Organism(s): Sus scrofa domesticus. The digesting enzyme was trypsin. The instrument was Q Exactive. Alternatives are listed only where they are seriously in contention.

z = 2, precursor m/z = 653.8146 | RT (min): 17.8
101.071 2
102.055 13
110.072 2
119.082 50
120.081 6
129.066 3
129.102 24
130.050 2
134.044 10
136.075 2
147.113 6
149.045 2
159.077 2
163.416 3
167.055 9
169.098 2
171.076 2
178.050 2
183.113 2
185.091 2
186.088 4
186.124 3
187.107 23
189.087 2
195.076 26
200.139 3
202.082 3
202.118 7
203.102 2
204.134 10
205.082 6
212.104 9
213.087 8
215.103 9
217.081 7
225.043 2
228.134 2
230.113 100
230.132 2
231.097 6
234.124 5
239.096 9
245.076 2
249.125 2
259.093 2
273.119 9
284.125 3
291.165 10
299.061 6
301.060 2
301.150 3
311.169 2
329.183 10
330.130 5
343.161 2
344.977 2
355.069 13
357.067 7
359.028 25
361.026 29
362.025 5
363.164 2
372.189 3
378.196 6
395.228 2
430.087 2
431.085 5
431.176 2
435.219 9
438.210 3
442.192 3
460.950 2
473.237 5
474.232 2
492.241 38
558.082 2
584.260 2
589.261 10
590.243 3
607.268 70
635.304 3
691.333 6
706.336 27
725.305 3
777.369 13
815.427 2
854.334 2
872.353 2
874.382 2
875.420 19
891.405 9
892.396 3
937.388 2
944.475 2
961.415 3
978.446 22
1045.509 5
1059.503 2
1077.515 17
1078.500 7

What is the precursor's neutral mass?
Taking the proton mass 1.00728 off the m/z and then multiplying by 2 gives 1305.615 Da.

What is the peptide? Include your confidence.
TQVSNAVN(deam)GGSSGK
Confidence in the match: confident

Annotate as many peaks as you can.
101.071 (imm(Q)), 129.102 (y1-H2O), 147.113 (y1), 186.088 (internal NA), 186.124 (y2-H2O), 187.107 (y2-NH3), 200.139 (internal QV-CO), 202.082 (internal SN), 202.118 (a2), 204.134 (y2), 212.104 (b2-H2O), 213.087 (b2-NH3), 215.103 (internal VN(deam)), 228.134 (internal QV), 230.113 (b2), 273.119 (internal SNA), 291.165 (y3), 301.150 (internal VSN), 311.169 (b3-H2O), 329.183 (b3), 343.161 (internal AVN(deam)G), 372.189 (internal VSNA), 378.196 (y4), 435.219 (y5), 474.232 (y6-H2O), 492.241 (y6), 589.261 (y7-H2O), 590.243 (y7-NH3), 607.268 (y7), 706.336 (y8), 777.369 (y9), 874.382 (y10-NH3), 961.415 (y11-NH3), 978.446 (y11), 1059.503 (y12-H2O), 1077.515 (y12)

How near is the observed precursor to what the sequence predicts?
The m/z should be 653.8153 in theory, so the error is -1.1 ppm.